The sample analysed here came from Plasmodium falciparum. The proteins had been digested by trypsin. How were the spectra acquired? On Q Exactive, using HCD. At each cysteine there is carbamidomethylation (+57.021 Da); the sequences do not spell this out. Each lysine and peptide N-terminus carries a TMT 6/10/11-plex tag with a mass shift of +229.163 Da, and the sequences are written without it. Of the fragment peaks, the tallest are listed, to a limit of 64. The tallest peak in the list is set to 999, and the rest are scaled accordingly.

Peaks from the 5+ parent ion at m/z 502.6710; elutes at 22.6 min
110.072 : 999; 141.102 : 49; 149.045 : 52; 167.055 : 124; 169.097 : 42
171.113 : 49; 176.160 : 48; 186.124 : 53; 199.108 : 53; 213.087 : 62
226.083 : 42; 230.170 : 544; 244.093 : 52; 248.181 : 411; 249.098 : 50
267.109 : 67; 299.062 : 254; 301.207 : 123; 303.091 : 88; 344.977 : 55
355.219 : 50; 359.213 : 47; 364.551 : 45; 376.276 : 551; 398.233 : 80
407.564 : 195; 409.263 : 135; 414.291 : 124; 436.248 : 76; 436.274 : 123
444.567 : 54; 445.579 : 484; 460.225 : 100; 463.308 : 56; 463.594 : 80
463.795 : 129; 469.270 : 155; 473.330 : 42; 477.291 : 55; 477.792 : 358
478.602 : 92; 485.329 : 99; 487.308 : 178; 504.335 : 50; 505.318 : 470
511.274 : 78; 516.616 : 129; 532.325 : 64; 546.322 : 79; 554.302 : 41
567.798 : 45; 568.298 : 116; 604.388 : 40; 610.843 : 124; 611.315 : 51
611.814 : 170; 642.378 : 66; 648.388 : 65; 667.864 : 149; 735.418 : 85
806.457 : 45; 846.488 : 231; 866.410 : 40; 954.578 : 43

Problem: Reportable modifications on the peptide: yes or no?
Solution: No, there is none to report.

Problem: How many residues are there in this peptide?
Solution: Peptide length = 15 residues.

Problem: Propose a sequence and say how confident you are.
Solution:
1) KTEHHENVNEDNVEK (prob. 99%)

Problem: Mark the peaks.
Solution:
y1 +K 376.276
y2 +E 505.318
y3 +V 604.388
b3 2+ +KTE 409.263
b4 +H 954.578
b4 2+ 477.792
b5 2+ +H 546.322
b5 3+ 364.551
b6 2+ +E 610.843
b6 3+ 407.564
b7 2+ +N 667.864
b7 3+ 445.579
b8 3+ +V 478.602
b9 3+ +N 516.616
y2-H2O 487.308
int. EN-H2O 226.083
int. EN 244.093
int. EH-H2O 249.098
int. EH 267.109
imm H 110.072
tag ion 230.170

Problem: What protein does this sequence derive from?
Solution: Plasmodium RESA N-terminal domain-containing protein (PF3D7_0936800, Q8I2F2), residues 281 to 295.

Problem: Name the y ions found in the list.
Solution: y1, y2 and y3.

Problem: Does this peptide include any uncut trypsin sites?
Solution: Missed cleavages: 1; C-terminal to K1.

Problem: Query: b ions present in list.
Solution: b3, b4, b5, b6, b7, b8 and b9.